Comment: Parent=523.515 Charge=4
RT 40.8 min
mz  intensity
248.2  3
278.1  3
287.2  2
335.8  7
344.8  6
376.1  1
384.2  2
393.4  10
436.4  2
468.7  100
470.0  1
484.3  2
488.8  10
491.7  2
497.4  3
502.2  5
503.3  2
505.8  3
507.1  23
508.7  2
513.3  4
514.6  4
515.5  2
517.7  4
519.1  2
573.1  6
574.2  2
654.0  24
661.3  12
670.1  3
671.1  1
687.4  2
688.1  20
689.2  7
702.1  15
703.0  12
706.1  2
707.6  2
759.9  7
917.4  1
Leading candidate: (+229.16)-GGGTADPPFC(+57.02)PHYEK(+229.16)
Probability correct: 0.90
Modifications: a TMT 6/10/11-plex tag on the N-terminus, carbamidomethylation on C10 and a TMT 6/10/11-plex tag on K15
Theoretical neutral mass: 2090.0297 Da
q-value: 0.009
Protein match: Ephrin-B3 (Efnb3, O35393)
Residues: 299-313
Measured neutral mass: 2090.031 Da
Peak identities:
ion	m/z
b7++	393.4
y9+++	468.7
b4-H2O	484.3
b4	502.2
b4 M+1	503.3
y10+++	507.1
b5	573.1
b5 M+1	574.2
y8++	654.0
b6-H2O	670.1
b6-H2O M+1	671.1
b6	688.1
b6 M+1	689.2
y9++	702.1
y10++	759.9

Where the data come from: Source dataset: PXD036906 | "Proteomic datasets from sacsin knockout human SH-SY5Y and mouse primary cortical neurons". Sampled organism(s): Mus musculus. Digest: trypsin. For these spectra the fragmentation method was CID. MS2 resolution: low (0.5 m/z tolerance).